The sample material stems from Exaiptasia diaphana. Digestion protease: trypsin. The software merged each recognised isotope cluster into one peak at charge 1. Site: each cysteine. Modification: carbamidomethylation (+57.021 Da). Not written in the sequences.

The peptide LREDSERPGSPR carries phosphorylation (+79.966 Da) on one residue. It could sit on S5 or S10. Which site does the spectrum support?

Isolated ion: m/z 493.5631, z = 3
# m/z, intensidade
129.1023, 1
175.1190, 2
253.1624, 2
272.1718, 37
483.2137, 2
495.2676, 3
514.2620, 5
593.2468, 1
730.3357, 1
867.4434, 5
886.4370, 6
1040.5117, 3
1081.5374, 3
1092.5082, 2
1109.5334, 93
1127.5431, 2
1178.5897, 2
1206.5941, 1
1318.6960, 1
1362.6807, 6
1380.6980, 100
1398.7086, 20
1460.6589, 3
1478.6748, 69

With the modification at S10, the peptide reads LREDSERPGS[+79.9663]PR. On the basis of y5 at 593.2468, b7 at 886.4370 and b9 at 1040.5117, the site that fits is S10, not S5.

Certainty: 99%
Annotation: y1 175.12, b2-NH3 253.16, y2 272.17, y8 2+ 483.21, y5-H3PO4 495.27, b4 514.26, y5 593.25, b6 730.34, y8-H3PO4 867.44, b7 886.44, b9 1040.51, b10-H3PO4 1109.53, b11-H3PO4 1206.59, precursor 1478.67